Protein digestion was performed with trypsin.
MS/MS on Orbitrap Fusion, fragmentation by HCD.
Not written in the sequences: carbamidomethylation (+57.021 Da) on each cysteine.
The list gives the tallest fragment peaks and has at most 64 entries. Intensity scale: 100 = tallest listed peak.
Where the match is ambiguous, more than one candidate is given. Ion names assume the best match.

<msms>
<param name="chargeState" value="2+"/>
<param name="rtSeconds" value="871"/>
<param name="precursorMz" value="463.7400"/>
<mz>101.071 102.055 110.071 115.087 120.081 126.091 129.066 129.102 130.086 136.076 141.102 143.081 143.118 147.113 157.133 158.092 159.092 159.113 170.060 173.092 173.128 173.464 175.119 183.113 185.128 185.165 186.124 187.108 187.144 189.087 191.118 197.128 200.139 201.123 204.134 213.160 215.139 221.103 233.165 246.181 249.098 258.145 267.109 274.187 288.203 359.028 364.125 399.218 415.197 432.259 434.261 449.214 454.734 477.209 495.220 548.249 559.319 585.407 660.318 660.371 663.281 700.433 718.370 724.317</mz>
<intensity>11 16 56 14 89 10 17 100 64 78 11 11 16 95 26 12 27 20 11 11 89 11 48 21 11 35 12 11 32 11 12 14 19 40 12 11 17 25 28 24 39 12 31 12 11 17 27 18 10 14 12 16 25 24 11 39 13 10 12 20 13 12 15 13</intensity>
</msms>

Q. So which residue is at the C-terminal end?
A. K = lysine.

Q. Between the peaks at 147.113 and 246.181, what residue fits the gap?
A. A difference of 99.068 is observed; it matches valine (V), residue mass 99.068.

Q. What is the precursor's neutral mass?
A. With 1.00728 as the proton mass, (m/z − 1.00728) × 2 = 925.465 Da.

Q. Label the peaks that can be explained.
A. 147.11 is y1 +K, 246.18 is y2 +V, 432.26 is y3 +W, 660.37 is y5 +DI, 399.22 is y6++ +H, 267.11 is b2 +EH, 495.22 is b4 +DI, 129.10 is y1-H2O, 130.09 is y1-NH3, 249.10 is b2-H2O, 364.13 is b3-H2O, 477.21 is b4-H2O, 102.06 is a1, 454.73 is precursor-H2O++, 415.20 is internal-DIW, 110.07 is imm(H), 159.09 is imm(W)

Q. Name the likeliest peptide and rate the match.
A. EHDIWVK, probability 99%